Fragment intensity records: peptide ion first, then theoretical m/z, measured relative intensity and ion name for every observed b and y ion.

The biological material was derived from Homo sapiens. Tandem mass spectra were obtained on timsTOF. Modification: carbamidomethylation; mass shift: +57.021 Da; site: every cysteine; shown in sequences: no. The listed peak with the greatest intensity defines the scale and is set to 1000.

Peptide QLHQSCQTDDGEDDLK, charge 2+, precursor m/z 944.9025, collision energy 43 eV
1382.538;422[y12]  1213.490;794[b10]  1098.463;539[b9]  791.342;618[y7]  676.315;1000[y6]  619.293;647[y5]  507.267;520[b4]  379.209;539[b3]
375.224;579[y3]

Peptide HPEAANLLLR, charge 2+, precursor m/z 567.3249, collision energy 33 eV
996.584;1000[y9]  899.531;430[y8]  770.488;925[y7]  733.363;991[b7]  699.451;346[y6]  628.414;813[y5]  620.279;402[b6]  514.371;448[y4]
506.236;467[b5]  235.119;580[b2]

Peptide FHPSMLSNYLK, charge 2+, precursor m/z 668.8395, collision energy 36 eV
1077.482;595[b9]  1052.544;270[y9]  914.419;478[b8]  868.460;108[y7]  713.344;1000[b6]  624.335;487[y5]  537.303;459[y4]  285.135;478[b2]